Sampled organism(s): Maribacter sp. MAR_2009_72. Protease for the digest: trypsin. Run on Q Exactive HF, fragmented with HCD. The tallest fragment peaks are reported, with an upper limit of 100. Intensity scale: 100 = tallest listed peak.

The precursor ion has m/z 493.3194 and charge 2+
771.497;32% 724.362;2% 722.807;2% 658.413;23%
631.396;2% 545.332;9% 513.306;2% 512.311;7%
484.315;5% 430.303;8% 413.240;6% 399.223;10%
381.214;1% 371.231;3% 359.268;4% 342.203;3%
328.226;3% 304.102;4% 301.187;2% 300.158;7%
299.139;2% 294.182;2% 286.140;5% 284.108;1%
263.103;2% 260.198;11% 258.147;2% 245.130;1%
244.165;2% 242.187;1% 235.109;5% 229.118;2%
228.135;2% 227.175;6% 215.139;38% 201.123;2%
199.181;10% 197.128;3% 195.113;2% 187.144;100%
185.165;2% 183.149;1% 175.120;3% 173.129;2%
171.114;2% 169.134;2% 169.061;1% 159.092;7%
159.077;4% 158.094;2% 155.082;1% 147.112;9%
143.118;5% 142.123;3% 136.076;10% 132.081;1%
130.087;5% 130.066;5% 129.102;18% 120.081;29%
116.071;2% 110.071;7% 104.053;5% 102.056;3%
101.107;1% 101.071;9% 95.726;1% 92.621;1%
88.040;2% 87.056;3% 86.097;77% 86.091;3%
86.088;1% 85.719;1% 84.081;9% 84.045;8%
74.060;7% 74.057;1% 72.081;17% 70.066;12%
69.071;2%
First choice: TIILDAVLK
Assignment confidence: 50%
Could also be: TLILDAVLK, 50%
The I/L forms fit the peaks equally well.
Neutral mass: 984.624 Da
Identified fragments (best match): 147.112 is y1, 260.198 is y2, 359.268 is y3, 430.303 is y4, 545.332 is y5, 658.413 is y6, 771.497 is y7, 215.139 is b2, 328.226 is b3, 129.102 is y1-H2O, 130.087 is y1-NH3, 242.187 is y2-H2O, 197.128 is b2-H2O, 74.060 is a1, 187.144 is a2, 484.315 is precursor-H2O^2+, 143.118 is int(AV-CO), 171.114 is int(AV), 199.181 is int(II-CO), 201.123 is int(LD-CO), 227.175 is int(II), 229.118 is int(LD), 286.140 is int(DAV), 300.158 is int(LDA), 342.203 is int(ILD), 399.223 is int(LDAV), 413.240 is int(ILDA), 72.081 is imm. V, 84.081 is imm. K-NH3, 86.097 is imm. L/I, 88.040 is imm. D, 101.107 is imm. K